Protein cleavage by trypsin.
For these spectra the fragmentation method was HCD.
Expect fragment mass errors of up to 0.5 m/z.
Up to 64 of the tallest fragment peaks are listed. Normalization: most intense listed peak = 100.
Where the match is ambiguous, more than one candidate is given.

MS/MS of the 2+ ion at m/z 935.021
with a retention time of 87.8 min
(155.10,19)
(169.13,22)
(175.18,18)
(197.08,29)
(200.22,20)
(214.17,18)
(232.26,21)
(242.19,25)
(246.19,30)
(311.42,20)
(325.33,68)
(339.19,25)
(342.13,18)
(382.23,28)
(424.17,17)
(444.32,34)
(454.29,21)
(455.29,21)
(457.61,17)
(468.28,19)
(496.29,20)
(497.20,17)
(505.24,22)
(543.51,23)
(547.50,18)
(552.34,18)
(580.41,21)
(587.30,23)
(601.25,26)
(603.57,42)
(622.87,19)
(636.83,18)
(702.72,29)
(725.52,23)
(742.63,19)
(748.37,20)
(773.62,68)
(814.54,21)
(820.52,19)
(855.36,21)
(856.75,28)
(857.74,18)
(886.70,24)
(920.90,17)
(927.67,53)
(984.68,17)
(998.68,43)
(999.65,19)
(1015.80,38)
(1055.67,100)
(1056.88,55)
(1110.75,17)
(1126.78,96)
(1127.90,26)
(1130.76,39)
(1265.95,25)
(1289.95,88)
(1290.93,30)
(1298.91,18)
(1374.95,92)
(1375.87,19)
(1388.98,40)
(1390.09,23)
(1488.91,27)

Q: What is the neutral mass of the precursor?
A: Mass (neutral) 1868.027 Da, computed as (m/z − 1.00728) × 2.

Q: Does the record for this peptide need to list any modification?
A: No.

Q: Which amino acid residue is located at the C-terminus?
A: Arginine (R).

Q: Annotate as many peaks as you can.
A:
| m/z | ion |
|---|---|
| 175.18 | y1 |
| 232.26 | y2 |
| 444.32 | y4 |
| 543.51 | y5 |
| 742.63 | y8 |
| 856.75 | y9 |
| 927.67 | y10 |
| 998.68 | y11 |
| 1055.67 | y12 |
| 1126.78 | y13 |
| 1289.95 | y14 |
| 1388.98 | y15 |
| 580.41 | b6 |
| 814.54 | b8 |
| 214.17 | y2-H2O |
| 1110.75 | b12-NH3 |
| 325.33 | a4 |
| 552.34 | a6 |
| 725.52 | b7-H2O or y8-NH3 |
| 857.74 | y9 isotope |
| 999.65 | y11 isotope |
| 1127.90 | y13 isotope |
| 1290.93 | y14 isotope |
| 1390.09 | y15 isotope |

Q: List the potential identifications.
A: GVPVQVYAGAANAGAVLVGR (very high, 98%)

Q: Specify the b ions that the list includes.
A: b6 and b8.

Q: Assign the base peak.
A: m/z 1055.67 is labelled y12, which refers to the last 12 residues (GAANAGAVLVGR), charge 1+.